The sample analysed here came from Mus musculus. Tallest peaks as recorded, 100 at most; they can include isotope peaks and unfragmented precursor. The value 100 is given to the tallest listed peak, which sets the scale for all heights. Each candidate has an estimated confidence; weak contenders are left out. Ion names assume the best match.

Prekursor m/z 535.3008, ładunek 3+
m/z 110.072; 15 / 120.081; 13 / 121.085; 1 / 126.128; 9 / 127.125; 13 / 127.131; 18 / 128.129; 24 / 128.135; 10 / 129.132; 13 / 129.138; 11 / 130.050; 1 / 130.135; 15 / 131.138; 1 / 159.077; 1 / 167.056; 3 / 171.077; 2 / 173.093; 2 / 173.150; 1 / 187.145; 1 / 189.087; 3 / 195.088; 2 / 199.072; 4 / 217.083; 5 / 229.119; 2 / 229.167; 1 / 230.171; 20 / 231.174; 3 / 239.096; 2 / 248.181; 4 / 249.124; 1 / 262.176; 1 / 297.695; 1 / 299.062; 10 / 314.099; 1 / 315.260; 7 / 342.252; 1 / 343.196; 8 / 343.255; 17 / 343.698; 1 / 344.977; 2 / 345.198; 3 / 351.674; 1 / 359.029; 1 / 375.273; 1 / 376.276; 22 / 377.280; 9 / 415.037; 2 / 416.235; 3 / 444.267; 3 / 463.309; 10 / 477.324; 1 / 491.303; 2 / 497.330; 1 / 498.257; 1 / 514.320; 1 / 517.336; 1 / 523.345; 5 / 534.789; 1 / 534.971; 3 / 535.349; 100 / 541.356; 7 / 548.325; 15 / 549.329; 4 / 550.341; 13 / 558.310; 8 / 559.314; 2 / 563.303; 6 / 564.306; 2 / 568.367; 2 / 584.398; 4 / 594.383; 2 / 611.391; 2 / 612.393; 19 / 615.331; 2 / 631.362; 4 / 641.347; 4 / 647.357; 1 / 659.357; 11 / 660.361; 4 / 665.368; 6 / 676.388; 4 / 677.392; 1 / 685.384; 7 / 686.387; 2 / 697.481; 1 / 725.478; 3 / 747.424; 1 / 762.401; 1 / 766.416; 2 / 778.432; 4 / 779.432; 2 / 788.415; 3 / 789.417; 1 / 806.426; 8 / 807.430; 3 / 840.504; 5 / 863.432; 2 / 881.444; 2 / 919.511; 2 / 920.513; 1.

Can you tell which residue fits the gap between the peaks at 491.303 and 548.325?
Gap of 57.022 observed, consistent with residue mass 57.021 for glycine (G).

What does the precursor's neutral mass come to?
Subtract 1.00728 from the m/z and multiply the result by 3: 1602.881 Da.

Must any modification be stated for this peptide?
Yes, modified as follows: a TMT 6/10/11-plex tag on the N-terminus, deamidation on N9 and a TMT 6/10/11-plex tag on K10.

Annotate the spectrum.
376.276  y1 +K[TMT6plex]
491.303  y2 +N[Deamidated]
548.325  y3 +G
685.384  y4 +H
343.196  y4²⁺
345.198  b1 +[TMT6plex]-D
444.267  b2 +V
558.310  b3 +N
659.357  b4 +T
806.426  b5 +F
919.511  b6 +I
641.347  b4-H2O
788.415  b5-H2O
631.362  a4
778.432  a5
110.072  immonium H
120.081  immonium F
230.171  tag ion
126.128  reporter
127.125  reporter
127.131  reporter
128.129  reporter
128.135  reporter
129.132  reporter
129.138  reporter
130.135  reporter
131.138  reporter
121.085  immonium F iso1
231.174  tag ion iso1
343.698  y4²⁺ iso1
377.280  y1 iso1
549.329  y3 iso1
559.314  b3 iso1
660.361  b4 iso1
686.387  y4 iso1
779.432  a5 iso1
789.417  b5-H2O iso1
807.430  b5 iso1
920.513  b6 iso1

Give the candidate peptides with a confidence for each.
1. [TMT6plex]-DVNTFIHGN[Deamidated]K[TMT6plex]: 99%